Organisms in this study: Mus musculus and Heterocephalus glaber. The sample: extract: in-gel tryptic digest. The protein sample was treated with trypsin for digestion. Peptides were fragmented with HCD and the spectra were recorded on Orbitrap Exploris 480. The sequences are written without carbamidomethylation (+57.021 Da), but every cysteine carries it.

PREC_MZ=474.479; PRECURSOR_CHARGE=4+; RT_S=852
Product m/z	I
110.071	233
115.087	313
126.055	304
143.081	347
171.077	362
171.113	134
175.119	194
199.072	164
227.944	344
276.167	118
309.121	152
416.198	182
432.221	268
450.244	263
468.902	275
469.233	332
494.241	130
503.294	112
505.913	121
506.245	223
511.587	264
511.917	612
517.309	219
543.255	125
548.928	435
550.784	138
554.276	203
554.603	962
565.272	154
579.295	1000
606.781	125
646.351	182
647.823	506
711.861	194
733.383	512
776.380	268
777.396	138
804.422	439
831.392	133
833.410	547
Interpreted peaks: 579.295 y9++ | 647.823 y10++ | 432.221 y10+++ | 450.244 y3 | 110.071 imm(H) | 175.119 y1 | 711.861 y11++ | 416.198 y6++ | 199.072 b2-H2O | 565.272 y4 | 550.784 y8++ | 831.392 y13-NH3++ | 494.241 y7++
Leading candidate: ESQQQHGLRHEDFQR (0.99)
PTMs: none | Chemical formula: C78H119N29O27 | Theoretical neutral mass: 1893.8830 Da | Explained intensity: 30% | Cleavages seen: 9 of 14 | Protein's organism: Heterocephalus glaber | Measured neutral mass: 1893.887 Da | Residues whose order the peaks leave open: E1-Q4, H10-E11, F13-Q14
Probable co-eluting peptide: AAASEQLTR (2+, m/z 473.75): 143.081 b2 | 276.167 y2 | 517.309 y4 | 646.351 y5 | 733.383 y6 | 804.422 y7